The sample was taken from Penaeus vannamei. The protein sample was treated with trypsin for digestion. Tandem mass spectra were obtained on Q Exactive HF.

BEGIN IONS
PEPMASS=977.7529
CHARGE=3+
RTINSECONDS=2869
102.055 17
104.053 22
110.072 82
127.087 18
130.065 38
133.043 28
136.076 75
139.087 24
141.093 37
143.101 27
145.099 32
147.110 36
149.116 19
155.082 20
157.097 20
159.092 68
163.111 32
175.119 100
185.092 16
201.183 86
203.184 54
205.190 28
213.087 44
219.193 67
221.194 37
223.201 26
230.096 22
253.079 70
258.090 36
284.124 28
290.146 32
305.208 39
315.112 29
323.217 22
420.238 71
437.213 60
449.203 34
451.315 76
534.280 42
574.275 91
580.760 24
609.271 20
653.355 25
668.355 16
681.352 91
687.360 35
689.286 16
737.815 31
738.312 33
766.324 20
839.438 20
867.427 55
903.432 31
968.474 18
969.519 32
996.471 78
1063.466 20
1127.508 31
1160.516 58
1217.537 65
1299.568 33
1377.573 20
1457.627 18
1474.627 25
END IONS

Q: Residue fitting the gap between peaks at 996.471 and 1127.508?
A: Measured gap 131.037 versus residue mass 131.040: a match to methionine (M).

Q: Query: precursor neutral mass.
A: 2930.237 Da, which is the difference m/z − 1.00728 multiplied by 3.

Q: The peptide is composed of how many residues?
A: Its length is 22 residues.

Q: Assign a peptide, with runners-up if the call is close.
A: [iTRAQ8plex]-DNFWEMGDTGPC[Carbamidomethyl]GPC[Carbamidomethyl]SEIHFDR
Chance of being right: 99%

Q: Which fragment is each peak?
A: 102.055 immonium E, 104.053 immonium M, 110.072 immonium H, 127.087 int. GP-CO, 133.043 immonium C(cam), 155.082 int. GP, 159.092 immonium W, 175.119 y1, 230.096 int. PC[Carbamidomethyl]-CO, 258.090 int. PC[Carbamidomethyl], 290.146 y2, 315.112 int. GPC[Carbamidomethyl], 420.238 b1, 437.213 y3, 534.280 b2, 574.275 y4, 580.760 y9^2+, 609.271 y10^2+, 653.355 a3, 681.352 b3, 687.360 y5, 689.286 y11^2+, 737.815 y12^2+, 738.312 y12^2+ 13C, 766.324 y13^2+, 839.438 a4, 867.427 b4, 903.432 y7, 968.474 a5, 996.471 b5, 1063.466 y8, 1127.508 b6, 1160.516 y9, 1217.537 y10, 1299.568 b8, 1377.573 y11, 1457.627 b10, 1474.627 y12

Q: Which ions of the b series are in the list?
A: b1, b2, b3, b4, b5, b6, b8 and b10.

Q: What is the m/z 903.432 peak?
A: m/z 903.432 is assigned as y7, that is, the last 7 residues (SEIHFDR), charge 1+.

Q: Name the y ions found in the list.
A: y1, y2, y3, y4, y5, y7, y8, y9, y10, y11, y12 and y13.

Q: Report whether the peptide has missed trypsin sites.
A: Count: 0.